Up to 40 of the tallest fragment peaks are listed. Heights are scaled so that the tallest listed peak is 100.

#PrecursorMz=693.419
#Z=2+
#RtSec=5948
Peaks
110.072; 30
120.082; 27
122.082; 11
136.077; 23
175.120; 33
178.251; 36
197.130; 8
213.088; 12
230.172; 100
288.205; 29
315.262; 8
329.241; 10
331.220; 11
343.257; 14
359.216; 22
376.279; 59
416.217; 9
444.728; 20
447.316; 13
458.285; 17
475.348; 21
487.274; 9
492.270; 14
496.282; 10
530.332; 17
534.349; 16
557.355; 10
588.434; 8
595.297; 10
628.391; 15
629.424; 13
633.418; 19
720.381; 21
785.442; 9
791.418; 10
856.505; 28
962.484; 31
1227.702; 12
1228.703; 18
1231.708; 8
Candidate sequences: {"[TMT6plex]-EVVAIDIELR": "very high"}
Calculated monoisotopic mass: 1384.8129 Da
Intensity explained: 36%
Bonds covered: 7 of 9
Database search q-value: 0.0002
Observed mass: 1384.823 Da
Order not fixed by the main ion series: I5-D6, I7-E8
Fragment annotation:
y1: 175.120
y2: 288.205
y4: 530.332
b1: 359.216
b2: 458.285
b3: 557.355
b4: 628.391
b6: 856.505
a1: 331.220
intact tag: 230.172

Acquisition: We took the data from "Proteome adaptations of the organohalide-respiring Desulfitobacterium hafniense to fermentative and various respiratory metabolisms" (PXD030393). The sample was taken from Desulfitobacterium hafniense DCB-2. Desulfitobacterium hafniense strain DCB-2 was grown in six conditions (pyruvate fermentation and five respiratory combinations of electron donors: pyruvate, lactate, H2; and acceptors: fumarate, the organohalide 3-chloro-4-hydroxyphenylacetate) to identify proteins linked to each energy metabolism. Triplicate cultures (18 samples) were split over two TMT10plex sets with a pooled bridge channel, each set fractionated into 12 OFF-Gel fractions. The sample: strain: DCB-2; material: cells; extract: OFF-Gel peptide fraction; fraction: 01. The proteins underwent trypsin digestion. The spectra come from Orbitrap Fusion Lumos, and fragmentation was by HCD.